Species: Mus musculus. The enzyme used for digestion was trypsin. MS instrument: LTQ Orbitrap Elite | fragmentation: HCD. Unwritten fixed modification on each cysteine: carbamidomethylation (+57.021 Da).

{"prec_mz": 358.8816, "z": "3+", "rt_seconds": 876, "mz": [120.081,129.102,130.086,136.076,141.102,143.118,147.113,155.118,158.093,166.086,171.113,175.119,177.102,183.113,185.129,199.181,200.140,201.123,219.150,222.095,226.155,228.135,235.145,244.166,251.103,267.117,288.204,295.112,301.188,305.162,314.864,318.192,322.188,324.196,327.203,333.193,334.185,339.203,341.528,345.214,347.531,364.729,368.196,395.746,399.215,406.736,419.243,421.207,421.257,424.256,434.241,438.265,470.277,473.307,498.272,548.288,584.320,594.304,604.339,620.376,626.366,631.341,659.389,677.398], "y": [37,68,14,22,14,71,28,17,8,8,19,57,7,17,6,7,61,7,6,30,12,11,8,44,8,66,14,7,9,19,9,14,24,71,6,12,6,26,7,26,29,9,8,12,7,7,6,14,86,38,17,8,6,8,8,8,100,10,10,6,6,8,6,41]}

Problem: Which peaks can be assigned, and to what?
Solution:
  147.113 y1
  244.166 y2
  345.214 y3
  473.307 y4
  620.376 y5
  677.398 y6
  339.203 y6^2+
  395.746 y7^2+
  424.256 y8^2+
  228.135 b2
  129.102 y1-H2O
  130.086 y1-NH3
  226.155 y2-H2O
  327.203 y3-H2O
  659.389 y6-H2O
  584.320 b6-H2O
  200.140 a2
  333.193 int. GFK
  434.241 int. GFKT
  120.081 imm F

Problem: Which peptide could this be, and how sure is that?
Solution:
* NIGLGFKTPK - confident, 99%

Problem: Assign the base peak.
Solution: The annotation at m/z 584.320 is b6-H2O, which stands for the first 6 residues (NIGLGF), charge 1+ after loss of water.

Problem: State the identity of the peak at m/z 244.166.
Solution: m/z: 244.166 | Ion: y2 | Description: the last 2 residues (PK), charge 1+

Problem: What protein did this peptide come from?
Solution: Small ribosomal subunit protein uS17 (Rps11, P62281), residues 39 to 48; number of other genes with the same peptide: 1.